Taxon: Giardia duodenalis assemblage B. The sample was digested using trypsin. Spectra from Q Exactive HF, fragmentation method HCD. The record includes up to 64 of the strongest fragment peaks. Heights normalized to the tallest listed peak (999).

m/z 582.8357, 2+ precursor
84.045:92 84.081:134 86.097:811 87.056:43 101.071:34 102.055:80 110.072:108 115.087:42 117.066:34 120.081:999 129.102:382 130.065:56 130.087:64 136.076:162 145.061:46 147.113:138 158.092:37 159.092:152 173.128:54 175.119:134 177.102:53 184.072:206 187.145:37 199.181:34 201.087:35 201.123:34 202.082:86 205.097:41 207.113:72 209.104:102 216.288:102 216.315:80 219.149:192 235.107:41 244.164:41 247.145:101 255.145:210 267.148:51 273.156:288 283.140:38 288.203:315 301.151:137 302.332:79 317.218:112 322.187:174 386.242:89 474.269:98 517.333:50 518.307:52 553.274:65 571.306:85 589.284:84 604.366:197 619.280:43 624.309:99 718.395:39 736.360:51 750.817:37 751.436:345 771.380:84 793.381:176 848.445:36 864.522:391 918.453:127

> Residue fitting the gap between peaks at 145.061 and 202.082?
A difference of 57.021 is observed; it matches glycine (G), residue mass 57.021.

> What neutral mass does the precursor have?
The value is 1163.657 Da, the product of (m/z − 1.00728) and 2.

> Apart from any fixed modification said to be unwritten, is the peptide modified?
No, none to report.

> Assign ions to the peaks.
147.113,y1
317.218,y3
517.333,y5
604.366,y6
751.436,y7
864.522,y8
145.061,b2
202.082,b3
301.151,b4
848.445,b9
129.102,y1-H2O
130.087,y1-NH3
184.072,b3-H2O
283.140,b4-H2O
117.066,a2
273.156,a4
173.128,SL-CO internal
201.123,SL internal
207.113,FS-CO internal
235.107,FS internal
84.081,imm. K-NH3
86.097,imm. L/I
120.081,imm. F

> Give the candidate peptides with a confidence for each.
GSGVLFSSLGLK
Confidence: 99%